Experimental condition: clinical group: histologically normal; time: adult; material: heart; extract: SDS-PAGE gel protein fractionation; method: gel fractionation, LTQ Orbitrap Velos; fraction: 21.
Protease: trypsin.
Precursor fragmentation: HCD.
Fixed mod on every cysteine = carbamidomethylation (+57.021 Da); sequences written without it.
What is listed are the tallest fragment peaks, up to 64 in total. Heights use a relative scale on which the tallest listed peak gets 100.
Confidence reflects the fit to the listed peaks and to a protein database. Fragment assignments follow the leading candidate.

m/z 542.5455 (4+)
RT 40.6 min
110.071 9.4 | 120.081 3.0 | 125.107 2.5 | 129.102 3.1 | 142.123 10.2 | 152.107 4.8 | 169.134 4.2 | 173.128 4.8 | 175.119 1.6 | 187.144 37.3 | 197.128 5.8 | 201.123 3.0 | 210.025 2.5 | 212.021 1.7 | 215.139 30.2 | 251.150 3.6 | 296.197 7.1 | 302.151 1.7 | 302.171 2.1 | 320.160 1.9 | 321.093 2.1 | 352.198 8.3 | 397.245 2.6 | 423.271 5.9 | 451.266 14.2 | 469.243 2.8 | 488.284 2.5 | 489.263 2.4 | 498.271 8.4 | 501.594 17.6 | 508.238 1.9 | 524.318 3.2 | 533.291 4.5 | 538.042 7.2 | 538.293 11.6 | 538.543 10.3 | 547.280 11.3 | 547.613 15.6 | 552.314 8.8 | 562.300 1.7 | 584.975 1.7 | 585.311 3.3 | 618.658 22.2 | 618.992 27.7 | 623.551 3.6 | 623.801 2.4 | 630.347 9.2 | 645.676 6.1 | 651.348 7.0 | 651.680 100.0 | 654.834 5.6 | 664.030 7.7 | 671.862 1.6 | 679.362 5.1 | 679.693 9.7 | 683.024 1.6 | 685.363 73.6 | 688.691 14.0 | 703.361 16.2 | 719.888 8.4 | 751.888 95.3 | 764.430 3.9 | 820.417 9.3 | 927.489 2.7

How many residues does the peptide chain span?
19 residues.

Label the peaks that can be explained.
Imm-H = 110.071 | Imm-F = 120.081 | y1-H2O = 129.102 | internal TV-CO = 173.128 | a2 = 187.144 | b2-H2O = 197.128 | internal TV = 201.123 | b2 = 215.139 | internal LH = 251.150 | b3-H2O = 296.197 | internal TVT = 302.171 | internal TLH = 352.198 | b4-H2O = 397.245 | internal VTLH = 451.266 | y12³⁺ = 469.243 | y8-H2O²⁺ = 489.263 | y8²⁺ = 498.271 | y13³⁺ = 501.594 | internal PPPTD = 508.238 | precursor-H2O⁴⁺ = 538.042 | precursor-NH3⁴⁺ = 538.293 | precursor-NH3⁴⁺ M+1 = 538.543 | y14³⁺ = 547.280 | y14³⁺ M+1 = 547.613 | y15³⁺ = 584.975 | y15³⁺ M+1 = 585.311 | y16³⁺ = 618.658 | y16³⁺ M+1 = 618.992 | y17³⁺ = 651.680 | y11²⁺ = 654.834 | y18³⁺ = 685.363 | y12²⁺ = 703.361 | y13-CH4SO²⁺ = 719.888 | y13²⁺ = 751.888 | y14²⁺ = 820.417 | y16²⁺ = 927.489

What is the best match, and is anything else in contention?
  LTVTLHPPPTDSTLRPM[Oxidation]FK (99%)